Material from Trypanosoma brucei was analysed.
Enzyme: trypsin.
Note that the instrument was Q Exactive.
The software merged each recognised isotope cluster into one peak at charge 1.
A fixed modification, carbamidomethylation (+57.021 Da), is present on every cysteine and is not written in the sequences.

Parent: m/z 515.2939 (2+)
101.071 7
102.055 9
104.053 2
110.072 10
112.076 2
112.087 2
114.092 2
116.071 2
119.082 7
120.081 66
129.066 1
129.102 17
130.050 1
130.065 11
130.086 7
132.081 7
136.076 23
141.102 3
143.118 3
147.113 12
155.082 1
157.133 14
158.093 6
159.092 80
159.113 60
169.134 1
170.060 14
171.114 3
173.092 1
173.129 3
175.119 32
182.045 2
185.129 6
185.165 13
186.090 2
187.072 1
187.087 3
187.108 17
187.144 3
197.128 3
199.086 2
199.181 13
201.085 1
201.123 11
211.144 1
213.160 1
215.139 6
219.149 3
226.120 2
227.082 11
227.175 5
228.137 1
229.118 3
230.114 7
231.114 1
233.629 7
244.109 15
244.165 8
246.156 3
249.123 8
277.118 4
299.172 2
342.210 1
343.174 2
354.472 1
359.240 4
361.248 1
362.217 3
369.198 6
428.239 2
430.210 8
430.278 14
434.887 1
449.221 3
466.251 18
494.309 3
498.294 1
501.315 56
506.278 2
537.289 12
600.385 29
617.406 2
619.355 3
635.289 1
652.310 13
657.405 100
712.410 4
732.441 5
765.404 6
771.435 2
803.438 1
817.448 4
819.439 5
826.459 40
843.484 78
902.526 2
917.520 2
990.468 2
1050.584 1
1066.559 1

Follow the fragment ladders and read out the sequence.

The precursor's neutral mass is 1028.573 Da, given m/z 515.2939 and charge 2+.

For the y series, read from the C-terminus and start from water plus a proton (19.018):
y1 175.119: +156.101 = R
y2 246.156: +71.037 = A
y3 359.240: +113.084 = L/I
y4 430.278: +71.038 = A
y5 501.315: +71.037 = A
y6 600.385: +99.070 = V
y7 657.405: +57.020 = G
y8 843.484: +186.079 = W
Taking the last y ion from MH+ leaves 186.10 = a gap (could be W, or S + V, in either order)

For the b series, read from the N-terminus and start from a proton (1.007):
b2 187.108: +186.101 = a gap (could be S + V, in either order)
b4 430.210: +243.102 = a gap (could be D + K, or D + Q, or E + N, or G + W, in either order)

These singly charged ions give only part of the sequence: [186.101]WGVAALAR. Leu and Ile weigh the same, so both are written L.

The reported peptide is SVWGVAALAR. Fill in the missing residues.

Gap 186.101 -> SV (186.100)
The whole peptide comes to 1028.577 Da, against 1028.573 measured.

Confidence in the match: very strong
Labelled peaks: [(112.087, "imm R-NH3"), (143.118, "internal VA-CO"), (157.133, "internal AL-CO"), (158.093, "y1-NH3"), (159.092, "imm W"), (159.113, "a2"), (171.114, "internal VA"), (175.119, "y1"), (185.129, "internal AL"), (187.108, "b2"), (228.137, "internal GVA"), (244.109, "internal WG"), (246.156, "y2"), (299.172, "internal GVAA"), (342.210, "y3-NH3"), (343.174, "internal VWG"), (359.240, "y3"), (430.210, "b4"), (430.278, "y4"), (501.315, "y5"), (600.385, "y6"), (657.405, "y7"), (826.459, "y8-NH3"), (843.484, "y8")]